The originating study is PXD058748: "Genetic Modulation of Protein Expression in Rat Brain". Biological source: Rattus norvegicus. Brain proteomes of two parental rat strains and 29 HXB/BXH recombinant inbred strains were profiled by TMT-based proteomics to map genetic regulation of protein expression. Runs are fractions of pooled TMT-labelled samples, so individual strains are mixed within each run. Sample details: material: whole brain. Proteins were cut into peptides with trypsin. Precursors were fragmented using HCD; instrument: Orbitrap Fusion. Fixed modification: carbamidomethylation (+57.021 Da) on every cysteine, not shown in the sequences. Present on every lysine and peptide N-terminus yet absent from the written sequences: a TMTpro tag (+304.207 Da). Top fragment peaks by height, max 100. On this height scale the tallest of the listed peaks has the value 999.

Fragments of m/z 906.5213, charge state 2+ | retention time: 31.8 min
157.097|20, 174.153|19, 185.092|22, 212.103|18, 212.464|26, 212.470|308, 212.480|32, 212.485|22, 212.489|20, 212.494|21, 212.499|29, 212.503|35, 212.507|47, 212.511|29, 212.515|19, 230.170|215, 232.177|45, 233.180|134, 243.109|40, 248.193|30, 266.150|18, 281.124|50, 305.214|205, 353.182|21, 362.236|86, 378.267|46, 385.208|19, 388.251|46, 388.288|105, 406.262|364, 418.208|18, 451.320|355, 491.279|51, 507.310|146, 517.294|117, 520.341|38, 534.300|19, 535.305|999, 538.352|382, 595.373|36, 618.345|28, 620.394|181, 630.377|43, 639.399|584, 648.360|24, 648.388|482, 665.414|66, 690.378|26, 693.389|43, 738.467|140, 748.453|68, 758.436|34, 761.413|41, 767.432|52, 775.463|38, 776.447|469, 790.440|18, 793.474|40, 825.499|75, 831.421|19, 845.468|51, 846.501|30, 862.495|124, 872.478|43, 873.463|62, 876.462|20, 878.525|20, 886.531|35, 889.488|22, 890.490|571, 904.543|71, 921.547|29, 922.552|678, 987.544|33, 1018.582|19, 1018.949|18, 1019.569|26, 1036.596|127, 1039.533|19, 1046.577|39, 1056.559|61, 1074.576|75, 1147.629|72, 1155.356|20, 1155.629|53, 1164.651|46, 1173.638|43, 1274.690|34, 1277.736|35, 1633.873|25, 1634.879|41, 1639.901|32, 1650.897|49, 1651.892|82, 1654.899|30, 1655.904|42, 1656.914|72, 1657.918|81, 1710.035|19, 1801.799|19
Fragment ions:
| m/z | ion |
|---|---|
| 535.305 | b2 |
| 922.552 | y6 |
| 639.399 | y3 |
| 890.490 | b5 |
| 648.388 | b3 |
| 776.447 | b4 |
| 538.352 | y2 |
| 406.262 | b1 |
| 451.320 | y1 |
| 305.214 | intact tag |
| 620.394 | a3 |
| 507.310 | a2 |
| 738.467 | y4 |
| 1036.596 | y7 |
| 862.495 | a5 |
| 517.294 | b2-H2O |
| 825.499 | y5 |
| 1074.576 | b7 |
| 1147.629 | y8-NH3 |
| 904.543 | y6-H2O |
| 748.453 | a4 |
| 873.463 | b5-NH3 |
| 1056.559 | b7-H2O |
| 1155.629 | b8-H2O |
| 1164.651 | y8 |
| 378.267 | a1 |
| 872.478 | b5-H2O |
| 1173.638 | b8 |
| 630.377 | b3-H2O |
| 243.109 | int. QN |
| 1046.577 | a7 |
| 520.341 | y2-H2O |
| 1277.736 | y9 |
| 758.436 | b4-H2O |
| 1274.690 | b9 |
| 987.544 | b6 |
| 1019.569 | y7-NH3 |
| 185.092 | int. PS |
| 157.097 | int. PS-CO |
| 385.208 | int. PSVT |
| 1018.582 | y7-H2O |
| 212.103 | int. NP |
Candidates: {"TEIQNPSVTSK": "99%"}
Modifications: only the fixed ones
Calculated mass: 1811.0286 Da
Precursor error: -0.3 ppm
Backbone bonds with an ion: 10 of 10
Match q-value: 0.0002
Order not shown by the fragments: none